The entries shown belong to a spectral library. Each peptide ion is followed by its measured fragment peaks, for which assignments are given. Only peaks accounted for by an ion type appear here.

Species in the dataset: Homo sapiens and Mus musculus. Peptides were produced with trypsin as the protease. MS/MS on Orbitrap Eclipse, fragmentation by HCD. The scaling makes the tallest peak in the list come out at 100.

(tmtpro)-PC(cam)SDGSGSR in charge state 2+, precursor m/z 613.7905
965.430,4 <b(7)>
908.410,3 <b(6)>
880.413,2 <a(6)>
825.315,4 <y(8)>
821.377,4 <b(5)>
764.356,17 <b(4)>
665.285,5 <y(7)>
649.329,3 <b(3)>
604.784,3 <precursor-H2O 2+>
578.253,5 <y(6)>
562.298,4 <b(2)>
561.226,3 <y(6)-NH3>
534.303,2 <a(2)>
463.226,100 <y(5)>
446.199,6 <y(5)-NH3>
445.216,7 <y(5)-H2O>
406.204,3 <y(4)>
319.172,3 <y(3)>
305.214,7 <tag ion>
302.146,5 <y(3)-NH3>
262.151,2 <y(2)>
245.124,4 <y(2)-NH3>
175.119,16 <y(1)>
158.092,8 <y(1)-NH3>
Probability correct: 0.99

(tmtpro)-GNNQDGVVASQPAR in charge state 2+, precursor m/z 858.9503
1241.621,6 <y(12)>
1127.584,6 <y(11)>
999.527,5 <y(10)>
989.496,15 <b(7)>
961.501,6 <a(7)>
890.429,16 <b(6)>
884.493,100 <y(9)>
866.479,6 <y(9)-H2O>
833.406,6 <b(5)>
629.335,8 <y(6)>
558.297,5 <y(5)>
476.279,9 <b(2)>
471.269,4 <y(4)>
343.208,12 <y(3)>
334.240,4 <a(1)>
326.182,21 <y(3)-NH3>
305.214,6 <tag ion>
175.119,20 <y(1)>
158.092,5 <y(1)-NH3>
Probability correct: 0.99

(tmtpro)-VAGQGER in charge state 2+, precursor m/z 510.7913
717.421,12 <b(5)>
660.400,13 <b(4)>
617.300,18 <y(6)>
600.274,18 <y(6)-NH3>
532.342,45 <b(3)>
504.347,5 <a(3)>
489.242,15 <y(4)>
472.215,14 <y(4)-NH3>
404.283,64 <b(1)>
376.288,22 <a(1)>
361.183,14 <y(3)>
344.157,16 <y(3)-NH3>
315.130,6 <int(QGE)>
314.146,7 <int(AGQG)>
305.215,14 <tag ion>
297.119,15 <int(QGE-H2O)>
287.135,7 <y(2)-NH3>
257.124,17 <int(AGQ)>
175.119,100 <y(1)>
158.092,28 <y(1)-NH3>
Probability correct: 0.95

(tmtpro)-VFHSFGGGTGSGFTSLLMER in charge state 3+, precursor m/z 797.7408
1704.806,6 <y(17) isotope>
1703.803,5 <y(17)>
1617.774,10 <y(16) isotope>
1616.771,8 <y(16)>
1470.707,19 <y(15) isotope>
1469.704,18 <y(15)>
1412.683,10 <y(14)>
1355.660,6 <y(13)>
1298.640,7 <y(12)>
1197.591,23 <y(11)>
1140.570,11 <y(10)>
1053.538,16 <y(9)>
996.517,6 <y(8)>
849.449,15 <y(7)>
775.442,4 <b(4)>
748.402,12 <y(6)>
698.353,4 <b(12) 2+>
688.410,13 <b(3)>
661.372,4 <y(5)>
660.416,6 <a(3)>
588.810,4 <b(9)-H2O 2+>
551.351,100 <b(2)>
548.286,7 <y(4)>
547.291,6 <b(8) 2+>
523.356,9 <a(2)>
518.781,6 <b(7) 2+>
490.270,9 <b(6) 2+>
452.754,3 <b(5)-H2O 2+>
435.202,8 <y(3)>
418.175,5 <y(3)-NH3>
404.283,51 <b(1)>
388.225,25 <b(4) 2+>
379.219,24 <b(4)-H2O 2+>
376.288,16 <a(1)>
372.167,4 <int(FHS)>
344.709,33 <b(3) 2+>
305.214,11 <tag ion>
287.135,4 <y(2)-NH3>
285.134,6 <int(FH)>
261.090,3 <int(ME)>
257.139,5 <int(FH-CO)>
225.098,5 <int(HS)>
207.087,3 <int(HS-H2O)>
175.119,26 <y(1)>
120.081,21 <imm(F)>
Probability correct: 0.99